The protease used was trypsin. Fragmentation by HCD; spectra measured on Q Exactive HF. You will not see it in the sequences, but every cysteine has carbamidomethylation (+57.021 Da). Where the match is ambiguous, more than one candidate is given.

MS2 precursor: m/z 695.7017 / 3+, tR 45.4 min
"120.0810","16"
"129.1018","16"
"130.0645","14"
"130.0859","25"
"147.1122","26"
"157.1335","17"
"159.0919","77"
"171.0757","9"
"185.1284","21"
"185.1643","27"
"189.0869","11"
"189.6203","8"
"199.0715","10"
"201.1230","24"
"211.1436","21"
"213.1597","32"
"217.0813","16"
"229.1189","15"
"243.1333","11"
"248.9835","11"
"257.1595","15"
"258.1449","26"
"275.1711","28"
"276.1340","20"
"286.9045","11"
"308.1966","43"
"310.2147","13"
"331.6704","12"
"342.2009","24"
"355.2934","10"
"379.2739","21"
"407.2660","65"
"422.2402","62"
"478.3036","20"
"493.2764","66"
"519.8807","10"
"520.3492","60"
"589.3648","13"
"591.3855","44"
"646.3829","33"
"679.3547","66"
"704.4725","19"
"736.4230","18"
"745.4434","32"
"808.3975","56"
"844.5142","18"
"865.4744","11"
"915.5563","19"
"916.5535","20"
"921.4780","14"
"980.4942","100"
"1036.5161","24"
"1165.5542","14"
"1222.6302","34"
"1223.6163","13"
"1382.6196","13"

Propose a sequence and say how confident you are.
- IAPPLVISEEDLEWAFQK: very strong, 99%

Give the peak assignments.
ion	m/z
imm(F)	120.0810
y1-H2O	129.1018
y1-NH3	130.0859
y1	147.1122
a2	157.1335
imm(W)	159.0919
b2	185.1284
LV-CO internal	185.1643
SE-CO internal	189.0869
SE-H2O internal	199.0715
IS internal	201.1230
PL internal	211.1436
LV internal	213.1597
SE internal	217.0813
DL internal	229.1189
LE internal	243.1333
y2-H2O	257.1595
y2-NH3	258.1449
y2	275.1711
FQ internal	276.1340
PPL internal	308.1966
PLV internal	310.2147
y5-NH3 2+	331.6704
PPLV internal	407.2660
y3	422.2402
y4	493.2764
PPLVI internal	520.3492
b6	591.3855
y5	679.3547
b7	704.4725
y6	808.3975
y7	921.4780
y8	1036.5161
y9	1165.5542

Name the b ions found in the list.
b2, b6 and b7.

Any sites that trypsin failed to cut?
Zero missed sites.

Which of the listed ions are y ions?
y1, y2, y3, y4, y5, y6, y7, y8 and y9.